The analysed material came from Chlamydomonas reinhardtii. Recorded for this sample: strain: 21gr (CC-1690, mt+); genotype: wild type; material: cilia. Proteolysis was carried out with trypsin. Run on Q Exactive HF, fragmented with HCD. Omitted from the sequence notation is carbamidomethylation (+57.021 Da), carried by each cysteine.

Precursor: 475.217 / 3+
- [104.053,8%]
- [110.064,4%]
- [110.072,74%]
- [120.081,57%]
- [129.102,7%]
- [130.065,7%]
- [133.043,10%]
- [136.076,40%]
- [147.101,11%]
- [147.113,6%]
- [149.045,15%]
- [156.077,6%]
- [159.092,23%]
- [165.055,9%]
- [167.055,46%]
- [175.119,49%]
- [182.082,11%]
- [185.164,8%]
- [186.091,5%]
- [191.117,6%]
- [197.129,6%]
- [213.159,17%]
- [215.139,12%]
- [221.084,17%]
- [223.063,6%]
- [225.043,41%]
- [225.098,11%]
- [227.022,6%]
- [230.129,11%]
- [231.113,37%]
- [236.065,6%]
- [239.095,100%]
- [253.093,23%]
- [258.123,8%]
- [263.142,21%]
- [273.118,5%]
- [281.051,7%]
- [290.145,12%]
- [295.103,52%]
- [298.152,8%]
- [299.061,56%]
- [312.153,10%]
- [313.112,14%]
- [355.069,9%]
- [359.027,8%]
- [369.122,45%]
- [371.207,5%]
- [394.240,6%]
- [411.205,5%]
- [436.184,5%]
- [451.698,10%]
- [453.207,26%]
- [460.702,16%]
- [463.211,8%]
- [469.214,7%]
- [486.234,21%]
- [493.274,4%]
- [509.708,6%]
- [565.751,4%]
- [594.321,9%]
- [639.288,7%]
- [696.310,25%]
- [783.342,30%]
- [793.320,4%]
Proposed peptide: QFLDHSGWYDR - firm
Elemental formula: C65H86N18O19
Calculated mass: 1422.6317 Da
Matched intensity: 38%
Backbone bonds with an ion: 7 of 10
Protein match: Dynein axonemal heavy chain 7 (CHLRE_05g244250v5, A0A2K3DSC5)
Protein's organism: Chlamydomonas reinhardtii
Residues the ladder does not order: Q1-D4
Assignments:
175.119  y(1)
290.145  y(2)
453.207  y(3)
639.288  y(4)
696.310  y(5)
783.342  y(6)
460.702  y(7)++
273.118  y(2)-NH3
436.184  y(3)-NH3
451.698  y(7)-H2O++
509.708  y(8)-NH3++
565.751  y(9)-H2O++
258.123  b(2)-H2O
371.207  b(3)-H2O
486.234  b(4)-H2O
312.153  b(5)-H2O++
469.214  prec-H2O+++
110.072  H immonium
120.081  F immonium
136.076  Y immonium
159.092  W immonium